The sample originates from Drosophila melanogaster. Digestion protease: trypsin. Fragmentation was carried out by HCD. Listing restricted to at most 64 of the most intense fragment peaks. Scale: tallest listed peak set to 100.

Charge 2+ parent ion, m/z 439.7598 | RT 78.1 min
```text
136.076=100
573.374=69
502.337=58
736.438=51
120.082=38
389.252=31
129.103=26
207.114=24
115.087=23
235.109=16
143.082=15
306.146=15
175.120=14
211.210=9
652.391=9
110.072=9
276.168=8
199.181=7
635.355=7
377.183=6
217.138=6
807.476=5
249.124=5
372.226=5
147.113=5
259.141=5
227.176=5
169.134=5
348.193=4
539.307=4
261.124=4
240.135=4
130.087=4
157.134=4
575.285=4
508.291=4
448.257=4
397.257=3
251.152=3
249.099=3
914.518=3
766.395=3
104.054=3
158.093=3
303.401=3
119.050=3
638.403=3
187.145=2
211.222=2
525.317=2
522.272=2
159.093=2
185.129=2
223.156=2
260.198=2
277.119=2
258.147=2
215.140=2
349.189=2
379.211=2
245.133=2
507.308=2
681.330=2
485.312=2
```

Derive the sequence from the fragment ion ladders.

Precursor at m/z 439.7598 and 2+, hence neutral mass 877.505 Da.

In the y series, reading runs from the C-terminus and begins at water plus a proton (19.018):
y1 175.120: +156.102 = R
y2 276.168: +101.048 = T
y3 389.252: +113.084 = L/I
y4 502.337: +113.085 = L/I
y5 573.374: +71.037 = A
y6 736.438: +163.064 = Y
y7 807.476: +71.038 = A
Final y -> MH+: 71.04 = A

b ladder, starting at 1.007 for a proton, read from the N-terminus:
b2 143.082: +142.075 = a mass that would fit A + A
b3 306.146: +163.064 = Y
b4 377.183: +71.037 = A

Sequence matched: AAYAILTR (theoretical mass 877.502 Da). These steps cannot tell L from I.

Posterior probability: 99%
Annotation: 115.09 is a2; 136.08 is imm Y; 143.08 is b2; 157.13 is AI-CO internal; 158.09 is y1-NH3; 175.12 is y1; 185.13 is AI internal; 187.15 is LT-CO internal; 199.18 is IL-CO internal; 207.11 is AY-CO internal; 215.14 is LT internal; 227.18 is IL internal; 235.11 is AY internal; 259.14 is y2-NH3; 276.17 is y2; 306.15 is b3; 348.19 is YAI internal; 349.19 is a4; 372.23 is y3-NH3; 377.18 is b4; 389.25 is y3; 485.31 is y4-NH3; 502.34 is y4; 573.37 is y5; 736.44 is y6; 807.48 is y7